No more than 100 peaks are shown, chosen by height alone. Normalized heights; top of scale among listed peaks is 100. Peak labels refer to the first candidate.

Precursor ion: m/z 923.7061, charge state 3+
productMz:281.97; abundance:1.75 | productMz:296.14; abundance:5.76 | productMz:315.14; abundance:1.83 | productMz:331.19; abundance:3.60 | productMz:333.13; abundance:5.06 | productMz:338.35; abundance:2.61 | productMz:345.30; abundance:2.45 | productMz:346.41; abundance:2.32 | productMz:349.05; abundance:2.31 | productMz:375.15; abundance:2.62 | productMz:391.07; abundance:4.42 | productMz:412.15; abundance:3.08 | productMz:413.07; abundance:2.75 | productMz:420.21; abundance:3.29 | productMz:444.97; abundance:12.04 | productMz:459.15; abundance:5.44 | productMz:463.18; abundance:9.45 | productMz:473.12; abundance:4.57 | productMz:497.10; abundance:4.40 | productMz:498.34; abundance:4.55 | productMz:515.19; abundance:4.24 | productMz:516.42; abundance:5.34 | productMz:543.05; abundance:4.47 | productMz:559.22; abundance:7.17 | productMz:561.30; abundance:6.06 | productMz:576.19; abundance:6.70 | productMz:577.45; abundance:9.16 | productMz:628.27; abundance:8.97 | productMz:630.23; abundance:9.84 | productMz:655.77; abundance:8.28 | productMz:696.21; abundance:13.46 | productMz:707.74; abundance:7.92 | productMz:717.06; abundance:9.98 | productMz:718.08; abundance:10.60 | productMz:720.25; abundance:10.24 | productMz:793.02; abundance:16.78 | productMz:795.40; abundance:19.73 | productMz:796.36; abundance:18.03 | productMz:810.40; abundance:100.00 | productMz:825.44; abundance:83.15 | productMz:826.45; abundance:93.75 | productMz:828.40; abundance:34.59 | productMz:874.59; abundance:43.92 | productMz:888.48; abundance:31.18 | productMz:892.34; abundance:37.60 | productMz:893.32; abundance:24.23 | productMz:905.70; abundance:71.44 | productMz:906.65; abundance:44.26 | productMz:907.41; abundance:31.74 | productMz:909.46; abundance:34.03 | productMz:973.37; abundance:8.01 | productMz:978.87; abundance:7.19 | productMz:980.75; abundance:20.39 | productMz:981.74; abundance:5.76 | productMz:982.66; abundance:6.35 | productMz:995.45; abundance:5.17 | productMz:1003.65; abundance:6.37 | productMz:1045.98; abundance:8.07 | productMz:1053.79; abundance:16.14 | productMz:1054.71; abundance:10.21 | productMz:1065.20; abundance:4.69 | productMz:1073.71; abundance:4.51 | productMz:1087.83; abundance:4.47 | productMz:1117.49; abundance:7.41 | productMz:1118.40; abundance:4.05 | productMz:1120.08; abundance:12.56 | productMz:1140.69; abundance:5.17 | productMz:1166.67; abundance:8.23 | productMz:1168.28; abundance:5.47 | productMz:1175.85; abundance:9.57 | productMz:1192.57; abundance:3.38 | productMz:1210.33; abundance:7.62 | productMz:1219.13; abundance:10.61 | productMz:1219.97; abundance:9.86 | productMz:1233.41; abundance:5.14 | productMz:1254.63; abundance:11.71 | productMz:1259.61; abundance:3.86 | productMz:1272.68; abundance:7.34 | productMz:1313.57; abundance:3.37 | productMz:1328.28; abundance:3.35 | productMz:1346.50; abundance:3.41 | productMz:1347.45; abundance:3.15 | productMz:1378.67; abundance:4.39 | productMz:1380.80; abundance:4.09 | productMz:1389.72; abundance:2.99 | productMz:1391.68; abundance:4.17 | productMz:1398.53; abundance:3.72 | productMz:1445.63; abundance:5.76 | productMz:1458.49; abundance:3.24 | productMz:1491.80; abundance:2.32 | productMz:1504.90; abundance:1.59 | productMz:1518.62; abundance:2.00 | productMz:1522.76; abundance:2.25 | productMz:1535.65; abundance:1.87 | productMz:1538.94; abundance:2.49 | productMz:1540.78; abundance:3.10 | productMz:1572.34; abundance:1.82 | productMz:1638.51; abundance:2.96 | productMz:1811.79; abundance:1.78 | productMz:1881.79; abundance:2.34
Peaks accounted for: y7+ (888.48), y7++ (444.97), y8+ (1003.65), y9+ (1117.49), y11+ (1346.50), y14++ (825.44), y17++ (980.75), y18++ (1053.79), y20++ (1175.85), y21++ (1219.13), y22++ (1254.63), b4+ (333.13), b5+ (420.21), b8+ (810.40), b9+ (909.46), b18+ (1881.79), y20-H2O++ (1166.67), b9-NH3+ (892.34), b9-NH3+ isotope (893.32), y9+ isotope (1118.40), y11+ isotope (1347.45)
Possible sequences: {"SSSASNEFVPNTSDNN(+0.98)NN(+0.98)SNNHNM(+15.99)R": 0.40, "SSSASNEFVPNTSDN(+0.98)NNN(+0.98)SNNHNM(+15.99)R": 0.30, "SSSASNEFVPN(+0.98)TSDNNNN(+0.98)SNNHNM(+15.99)R": 0.05}
Too few site-determining ions to place the modification firmly.

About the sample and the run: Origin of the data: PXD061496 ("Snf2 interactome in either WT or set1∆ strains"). The sample is from Saccharomyces cerevisiae. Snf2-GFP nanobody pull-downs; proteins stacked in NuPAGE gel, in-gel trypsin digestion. The sample: material: Snf2-GFP affinity purification; extract: GFP nanobody pull-down, in-gel trypsin digest. Digestion protease: trypsin. Note that the instrument was Orbitrap Fusion. Fragments were measured at unit resolution, so match them within 0.5 m/z.